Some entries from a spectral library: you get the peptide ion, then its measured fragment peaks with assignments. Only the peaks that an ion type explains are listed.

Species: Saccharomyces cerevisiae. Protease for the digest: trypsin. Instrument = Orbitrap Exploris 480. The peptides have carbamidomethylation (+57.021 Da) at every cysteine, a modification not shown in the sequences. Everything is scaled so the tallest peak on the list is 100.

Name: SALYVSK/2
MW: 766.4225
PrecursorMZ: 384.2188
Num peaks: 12
129.103 28 y1-H2O
131.082 100 a2
136.076 76 Imm-Y
147.112 22 y1
159.077 43 b2
216.134 12 y2-H2O
234.145 55 y2
249.160 27 LY-CO internal
277.154 30 LY internal
333.212 27 y3
496.276 38 y4
609.360 36 y5
Confidence: 99%

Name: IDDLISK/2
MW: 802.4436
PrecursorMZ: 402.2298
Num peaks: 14
129.102 83 y1-H2O
130.087 34 y1-NH3
147.113 90 y1
201.124 46 a2
216.135 16 y2-H2O
229.119 19 b2
231.060 11 DD internal
234.146 58 y2
344.145 69 b3
347.229 19 y3
457.231 10 b4
460.310 16 y4
575.342 37 y5
690.366 100 y6
Confidence: 90%

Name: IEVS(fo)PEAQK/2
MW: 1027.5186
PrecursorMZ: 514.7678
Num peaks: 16
102.056 7 Imm-E
129.103 16 y1-H2O
147.114 9 y1
215.139 100 a2
243.135 88 b2
258.145 9 y2-NH3
275.173 11 y2
298.142 12 PEA internal
346.209 26 y3
426.202 14 PEAQ internal
572.301 41 y5
669.321 44 y6-H2O
687.334 14 y6
786.393 76 y7
897.436 16 y8-H2O
915.441 32 y8
Confidence: 90%